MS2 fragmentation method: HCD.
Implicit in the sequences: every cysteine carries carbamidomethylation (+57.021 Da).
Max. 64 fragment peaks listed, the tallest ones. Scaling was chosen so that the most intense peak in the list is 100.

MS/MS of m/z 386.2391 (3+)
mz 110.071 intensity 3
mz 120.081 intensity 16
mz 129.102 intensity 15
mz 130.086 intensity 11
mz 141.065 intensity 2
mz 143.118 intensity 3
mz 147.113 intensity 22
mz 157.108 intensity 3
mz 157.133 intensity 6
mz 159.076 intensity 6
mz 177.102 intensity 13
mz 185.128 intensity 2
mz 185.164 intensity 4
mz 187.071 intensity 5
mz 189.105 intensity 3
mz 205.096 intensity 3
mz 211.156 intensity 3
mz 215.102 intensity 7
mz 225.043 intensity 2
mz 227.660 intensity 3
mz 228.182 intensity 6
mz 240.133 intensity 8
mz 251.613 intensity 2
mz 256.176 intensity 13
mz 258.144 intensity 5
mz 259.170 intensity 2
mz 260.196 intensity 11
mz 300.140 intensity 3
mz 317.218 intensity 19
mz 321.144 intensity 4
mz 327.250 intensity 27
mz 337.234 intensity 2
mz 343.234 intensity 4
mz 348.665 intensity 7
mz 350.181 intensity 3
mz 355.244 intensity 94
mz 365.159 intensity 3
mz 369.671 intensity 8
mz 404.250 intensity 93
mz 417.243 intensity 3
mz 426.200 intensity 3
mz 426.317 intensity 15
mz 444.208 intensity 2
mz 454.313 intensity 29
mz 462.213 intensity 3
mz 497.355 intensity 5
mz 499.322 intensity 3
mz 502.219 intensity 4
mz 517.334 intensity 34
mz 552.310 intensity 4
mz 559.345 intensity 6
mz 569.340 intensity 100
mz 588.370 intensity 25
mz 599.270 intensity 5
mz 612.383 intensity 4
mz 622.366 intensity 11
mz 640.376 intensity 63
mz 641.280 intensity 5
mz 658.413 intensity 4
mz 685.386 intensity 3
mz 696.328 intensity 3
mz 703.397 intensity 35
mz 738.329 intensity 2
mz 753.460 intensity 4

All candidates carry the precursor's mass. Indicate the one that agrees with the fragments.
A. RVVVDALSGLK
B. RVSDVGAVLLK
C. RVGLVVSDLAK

A
b and y ions matched: 15 for A, 3 for B and 2 for C.

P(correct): 99%
Fragment annotation:
* 569.34 = b5
* 355.24 = b3
* 404.25 = y4
* 640.38 = b6
* 703.40 = y7
* 517.33 = y5
* 454.31 = b4
* 327.25 = a3
* 588.37 = y6
* 147.11 = y1
* 317.22 = y3
* 120.08 = b2-NH3++
* 426.32 = a4
* 129.10 = y1-H2O
* 256.18 = b2
* 130.09 = y1-NH3
* 260.20 = y2
* 622.37 = b6-H2O
* 240.13 = internal LSG-H2O
* 215.10 = internal VD
* 228.18 = a2
* 159.08 = internal DA-CO
* 157.13 = internal AL-CO
* 258.14 = internal LSG
* 187.07 = internal DA
* 552.31 = b5-NH3
* 612.38 = a6
* 753.46 = b7
* 499.32 = y5-H2O
* 685.39 = y7-H2O
* 227.66 = b4++
* 259.17 = y5++
* 337.23 = b3-H2O
* 185.13 = internal AL